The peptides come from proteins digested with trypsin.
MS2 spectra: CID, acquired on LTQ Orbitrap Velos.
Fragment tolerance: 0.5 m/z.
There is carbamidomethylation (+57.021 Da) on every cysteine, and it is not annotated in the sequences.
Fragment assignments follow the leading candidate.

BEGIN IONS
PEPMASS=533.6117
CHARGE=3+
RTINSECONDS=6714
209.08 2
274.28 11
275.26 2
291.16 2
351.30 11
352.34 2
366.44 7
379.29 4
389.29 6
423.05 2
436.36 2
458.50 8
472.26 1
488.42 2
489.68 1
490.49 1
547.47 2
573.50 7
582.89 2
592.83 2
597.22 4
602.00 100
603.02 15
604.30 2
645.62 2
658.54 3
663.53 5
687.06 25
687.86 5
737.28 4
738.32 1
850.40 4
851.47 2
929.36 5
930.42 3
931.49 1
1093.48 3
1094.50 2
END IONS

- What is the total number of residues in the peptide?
  Number of residues: 14.

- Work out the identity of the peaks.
  y2 = 274.28; y3 = 389.29; y6(2+) = 366.44; y7(2+) = 423.05; y9(2+) = 573.50; y10(2+) = 602.00; y11(2+) = 658.54; y12(2+) = 687.06; y12(3+) = 458.50; b12(2+) = 663.53; y10-18(2+) = 592.83; b2-18 = 209.08; b4-18 = 379.29; b8-18 = 850.40; b10-18(2+) = 547.47; b8-18 isotope = 851.47

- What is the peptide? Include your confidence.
  EPGLGDWLKDVDVR (confident, 99%)